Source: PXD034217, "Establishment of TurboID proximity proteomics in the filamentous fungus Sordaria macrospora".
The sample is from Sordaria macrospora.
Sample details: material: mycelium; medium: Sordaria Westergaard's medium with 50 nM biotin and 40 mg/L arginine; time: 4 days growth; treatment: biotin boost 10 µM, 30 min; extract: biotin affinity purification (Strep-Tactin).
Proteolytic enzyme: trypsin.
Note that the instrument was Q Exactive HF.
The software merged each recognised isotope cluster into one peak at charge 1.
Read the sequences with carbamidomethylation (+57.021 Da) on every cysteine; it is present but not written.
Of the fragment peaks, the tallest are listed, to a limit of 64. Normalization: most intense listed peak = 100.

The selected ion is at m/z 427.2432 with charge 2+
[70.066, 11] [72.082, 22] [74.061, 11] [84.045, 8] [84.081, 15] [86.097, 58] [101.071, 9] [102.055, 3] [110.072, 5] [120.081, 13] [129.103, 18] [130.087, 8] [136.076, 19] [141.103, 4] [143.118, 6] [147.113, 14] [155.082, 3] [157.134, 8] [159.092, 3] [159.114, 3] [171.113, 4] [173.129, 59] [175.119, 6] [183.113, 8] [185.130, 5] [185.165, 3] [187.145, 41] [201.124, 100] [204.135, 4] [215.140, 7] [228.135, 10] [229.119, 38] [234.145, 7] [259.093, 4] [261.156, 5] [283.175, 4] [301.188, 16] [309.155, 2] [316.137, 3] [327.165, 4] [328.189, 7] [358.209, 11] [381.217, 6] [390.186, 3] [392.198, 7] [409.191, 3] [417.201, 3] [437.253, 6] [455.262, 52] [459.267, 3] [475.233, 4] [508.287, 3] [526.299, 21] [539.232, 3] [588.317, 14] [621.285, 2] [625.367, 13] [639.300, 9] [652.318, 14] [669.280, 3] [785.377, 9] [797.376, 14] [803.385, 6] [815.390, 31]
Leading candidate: DLVAPGPGK (0.99)
PTMs: none; Monoisotopic mass: 852.4705 Da; Share of listed intensity explained: 54%; Bonds covered: 7 of 8; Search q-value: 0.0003; Source protein: Isocitrate dehydrogenase [NADP] (SMACR_06282, A0A8S8ZWI8); Species: Sordaria macrospora; Order not shown by the fragments: D1-L2
Annotation:
70.066	imm P
72.082	imm V
84.081	imm K-NH3
86.097	imm L/I
129.103	y1-H2O
130.087	y1-NH3
143.118	VA-CO internal
147.113	y1
155.082	PG internal
171.113	VA internal
201.124	a2
204.135	y2
228.135	y5²⁺
229.119	b2
283.175	y3-H2O
301.188	y3
309.155	PGPG internal
328.189	b3
358.209	y4
381.217	b4-H2O
455.262	y5
526.299	y6
625.367	y7